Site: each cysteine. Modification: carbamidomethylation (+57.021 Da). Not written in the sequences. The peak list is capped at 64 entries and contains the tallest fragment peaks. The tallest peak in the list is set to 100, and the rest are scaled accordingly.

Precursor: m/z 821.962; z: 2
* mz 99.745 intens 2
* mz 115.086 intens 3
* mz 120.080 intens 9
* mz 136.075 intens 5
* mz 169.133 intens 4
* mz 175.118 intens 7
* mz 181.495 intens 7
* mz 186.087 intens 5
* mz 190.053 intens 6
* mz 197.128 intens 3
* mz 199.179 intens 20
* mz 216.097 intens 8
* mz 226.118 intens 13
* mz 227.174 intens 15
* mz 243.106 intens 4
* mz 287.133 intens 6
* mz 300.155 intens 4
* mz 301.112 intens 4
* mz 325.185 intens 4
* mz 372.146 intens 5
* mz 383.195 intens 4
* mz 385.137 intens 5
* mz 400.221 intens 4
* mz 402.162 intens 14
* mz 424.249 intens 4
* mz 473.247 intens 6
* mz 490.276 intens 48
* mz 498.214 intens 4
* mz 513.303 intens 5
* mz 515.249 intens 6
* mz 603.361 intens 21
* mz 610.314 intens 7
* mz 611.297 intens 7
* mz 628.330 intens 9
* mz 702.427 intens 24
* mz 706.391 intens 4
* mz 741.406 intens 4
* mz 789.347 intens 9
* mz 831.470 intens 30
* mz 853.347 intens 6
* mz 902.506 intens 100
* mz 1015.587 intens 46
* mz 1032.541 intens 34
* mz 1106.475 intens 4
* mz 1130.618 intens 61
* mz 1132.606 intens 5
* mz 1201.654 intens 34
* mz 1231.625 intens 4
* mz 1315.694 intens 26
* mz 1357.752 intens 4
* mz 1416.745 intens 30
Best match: LLTNADIAEVLPAFR
Probability correct: 0.99
Molecular formula: C75H123N19O22; Theoretical neutral mass: 1641.9090 Da; Species: Toxoplasma gondii; Stretches of unproven order: P12-F14
Fragment annotation: {"y1": 175.118, "y4": 490.276, "y5": 603.361, "y6": 702.427, "y7": 831.470, "y8": 902.506, "y9": 1015.587, "y10": 1130.618, "y11": 1201.654, "y12": 1315.694, "y13": 1416.745, "b2": 227.174, "b5": 513.303, "b6": 628.330, "b7": 741.406, "y4-NH3": 473.247, "b4-H2O": 424.249, "b6-H2O": 610.314, "b6-NH3": 611.297, "a2": 199.179, "int(NA)": 186.087, "int(TN)": 216.097, "int(TNA)": 287.133, "int(ADI)": 300.155, "int(NAD)": 301.112, "int(LTNA)": 400.221, "int(TNAD)": 402.162, "imm. F": 120.080}

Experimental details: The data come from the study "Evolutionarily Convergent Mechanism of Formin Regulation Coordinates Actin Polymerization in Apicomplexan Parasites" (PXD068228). The sample was taken from Toxoplasma gondii ME49. Digestion enzyme: trypsin. Instrument = Orbitrap Eclipse.